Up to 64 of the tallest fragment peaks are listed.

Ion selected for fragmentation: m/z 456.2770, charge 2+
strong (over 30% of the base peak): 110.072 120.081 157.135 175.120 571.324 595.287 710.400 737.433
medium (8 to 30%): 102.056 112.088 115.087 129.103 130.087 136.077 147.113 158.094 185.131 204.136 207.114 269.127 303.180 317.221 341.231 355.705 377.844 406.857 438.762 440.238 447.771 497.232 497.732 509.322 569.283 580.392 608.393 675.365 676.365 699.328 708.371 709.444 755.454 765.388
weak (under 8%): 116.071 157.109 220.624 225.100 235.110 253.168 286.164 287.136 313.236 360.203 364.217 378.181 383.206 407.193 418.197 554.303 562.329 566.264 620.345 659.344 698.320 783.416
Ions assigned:
y1	175.120
y5	571.324
y5++	286.164
y6++	364.217
b2	185.131
b3	341.231
b5	509.322
b6	608.393
b7	737.433
y1-H2O	157.109
y1-NH3	158.094
y2-NH3	287.136
y6-NH3	710.400
y6-NH3++	355.705
a2	157.135
a3	313.236
a6	580.392
a7	709.444
immonium E	102.056
immonium R-NH3	112.088
Peptide: AIRPAVER
Posterior probability: 98%
Elemental formula: C39H70N14O11; Theoretical neutral mass: 910.5348 Da; Bonds covered: 5 of 7; Species: Acididesulfobacillus acetoxydans; Neutral mass: 910.539 Da; Residues whose order the peaks leave open: A1-I2, P4-A5
Probably mixed in: RPEPDLGK (2+, m/z 456.25): y1 147.113, y2 204.136, y3 317.221, b3 383.206, b5 595.287, b6 708.371

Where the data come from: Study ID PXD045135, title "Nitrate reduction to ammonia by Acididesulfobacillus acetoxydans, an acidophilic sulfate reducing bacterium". Species sampled: Acididesulfobacillus acetoxydans. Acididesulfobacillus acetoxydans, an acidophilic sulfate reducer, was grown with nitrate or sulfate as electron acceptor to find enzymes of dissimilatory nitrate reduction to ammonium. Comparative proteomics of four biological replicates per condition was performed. Conditions of this sample: strain: DSM 29876; material: cells; medium: anoxic basal medium with glycerol and yeast extract; time: mid-exponential phase; treatment: sulfate as electron acceptor (20 mM sulfate). Proteolysis was carried out with trypsin. Setup: Orbitrap Exploris 480, HCD.